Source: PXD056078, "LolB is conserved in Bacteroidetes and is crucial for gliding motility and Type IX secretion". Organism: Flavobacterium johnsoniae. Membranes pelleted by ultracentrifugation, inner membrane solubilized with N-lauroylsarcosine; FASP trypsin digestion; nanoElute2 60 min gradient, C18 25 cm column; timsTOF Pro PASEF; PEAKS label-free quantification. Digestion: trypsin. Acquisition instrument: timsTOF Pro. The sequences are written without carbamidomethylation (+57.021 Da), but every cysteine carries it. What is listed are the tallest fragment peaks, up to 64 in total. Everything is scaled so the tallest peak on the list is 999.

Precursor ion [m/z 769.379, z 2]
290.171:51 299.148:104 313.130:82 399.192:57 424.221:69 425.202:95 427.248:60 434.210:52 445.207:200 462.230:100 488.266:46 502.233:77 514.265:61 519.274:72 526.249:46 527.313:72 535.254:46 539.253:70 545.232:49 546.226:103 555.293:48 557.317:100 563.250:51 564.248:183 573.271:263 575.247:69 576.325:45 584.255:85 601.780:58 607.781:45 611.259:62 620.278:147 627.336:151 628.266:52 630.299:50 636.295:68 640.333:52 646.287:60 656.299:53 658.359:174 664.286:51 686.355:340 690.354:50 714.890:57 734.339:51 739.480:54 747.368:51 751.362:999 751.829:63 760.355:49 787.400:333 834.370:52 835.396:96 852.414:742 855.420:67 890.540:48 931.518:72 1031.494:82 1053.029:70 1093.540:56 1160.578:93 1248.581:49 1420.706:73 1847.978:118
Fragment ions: {"290.171": "y3+", "445.207": "b4+", "502.233": "ELMQ internal", "563.250": "PSNYT internal", "573.271": "b5+", "636.295": "y6-H2O+", "658.359": "a6+", "686.355": "b6+", "734.339": "y7-NH3+", "751.362": "y7+", "787.400": "b7+", "852.414": "y8+", "1093.540": "y10+", "1248.581": "b11+"}
First choice: AELMQITPSNYTGI (90%)
Formula: C67H108N16O23S | Calculated monoisotopic mass: 1536.7494 Da | Bond coverage: 5 of 13 | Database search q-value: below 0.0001 | Precursor neutral mass: 1536.743 Da | Order not shown by the fragments: A1-M4, P8-Y11, T12-I14